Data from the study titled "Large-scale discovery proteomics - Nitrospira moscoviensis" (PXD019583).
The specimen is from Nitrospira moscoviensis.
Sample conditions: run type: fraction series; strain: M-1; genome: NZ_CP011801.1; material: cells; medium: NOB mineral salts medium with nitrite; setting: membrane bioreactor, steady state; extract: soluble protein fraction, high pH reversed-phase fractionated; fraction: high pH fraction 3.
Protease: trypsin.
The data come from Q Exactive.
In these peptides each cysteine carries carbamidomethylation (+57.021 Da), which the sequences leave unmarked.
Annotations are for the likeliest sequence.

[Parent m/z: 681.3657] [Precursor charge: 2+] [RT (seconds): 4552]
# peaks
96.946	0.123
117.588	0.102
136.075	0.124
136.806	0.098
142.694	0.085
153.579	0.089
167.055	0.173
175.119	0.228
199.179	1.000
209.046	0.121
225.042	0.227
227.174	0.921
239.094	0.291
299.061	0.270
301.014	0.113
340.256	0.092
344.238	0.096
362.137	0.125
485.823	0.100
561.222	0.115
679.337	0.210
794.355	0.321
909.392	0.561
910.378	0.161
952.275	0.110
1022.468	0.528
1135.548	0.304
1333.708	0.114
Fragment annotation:
175.12  y1 +R
679.34  y5
794.36  y6 +D
909.39  y7 +D
1022.47  y8 +I
1135.55  y9 +I
227.17  b2 +IL
340.26  b3 +I
199.18  a2
Best hit: ILIIDDEEFVR
Confidence in the match: 99%
Modifications: none; Precursor error: -5.1 ppm; Share of listed intensity explained: 61%; Backbone bonds with an ion: 6 of 10; Protein: Transcriptional regulatory protein ZraR (zraR, A0A0K2GBJ1); Location: 3-13; Precursor neutral mass: 1360.717 Da; Order not fixed by the main ion series: E7-V10